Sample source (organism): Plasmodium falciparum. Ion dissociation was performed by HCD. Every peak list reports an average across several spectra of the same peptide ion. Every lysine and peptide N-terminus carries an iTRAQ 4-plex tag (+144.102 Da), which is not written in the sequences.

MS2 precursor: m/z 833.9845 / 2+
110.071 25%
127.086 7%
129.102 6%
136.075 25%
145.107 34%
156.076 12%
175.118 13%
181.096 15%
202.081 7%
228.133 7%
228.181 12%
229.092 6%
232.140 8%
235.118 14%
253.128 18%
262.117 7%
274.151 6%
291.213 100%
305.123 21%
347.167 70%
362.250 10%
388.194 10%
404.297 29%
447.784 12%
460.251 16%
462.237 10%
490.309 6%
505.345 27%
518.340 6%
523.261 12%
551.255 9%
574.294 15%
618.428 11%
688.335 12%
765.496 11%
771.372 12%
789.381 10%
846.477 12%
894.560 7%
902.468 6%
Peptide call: SDINNTIFITLK (99%)
Formula: C70[13C]6H127N17[15N]2O22
Calculated monoisotopic mass: 1665.9545 Da
Bonds covered: 11 of 11
Residues the ladder does not order: none
Peak assignments:
110.071 25% "unassigned"
127.086 7% "unassigned"
129.102 6% "unassigned"
136.075 25% "unassigned"
145.107 34% "cleaved tag"
156.076 12% "unassigned"
175.118 13% "unassigned"
181.096 15% "unassigned"
202.081 7% "unassigned"
228.133 7% "int IN"
228.181 12% "unassigned"
229.092 6% "int NN"
232.140 8% "b1"
235.118 14% "unassigned"
253.128 18% "unassigned"
262.117 7% "unassigned"
274.151 6% "unassigned"
291.213 100% "y1"
305.123 21% "unassigned"
347.167 70% "b2"
362.250 10% "unassigned"
388.194 10% "unassigned"
404.297 29% "y2"
447.784 12% "unassigned"
460.251 16% "b3"
462.237 10% "unassigned"
490.309 6% "unassigned"
505.345 27% "y3"
518.340 6% "unassigned"
523.261 12% "unassigned"
551.255 9% "unassigned"
574.294 15% "b4"
618.428 11% "y4"
688.335 12% "b5"
765.496 11% "y5"
771.372 12% "b6-18"
789.381 10% "b6"
846.477 12% "unassigned"
894.560 7% "unassigned"
902.468 6% "b7"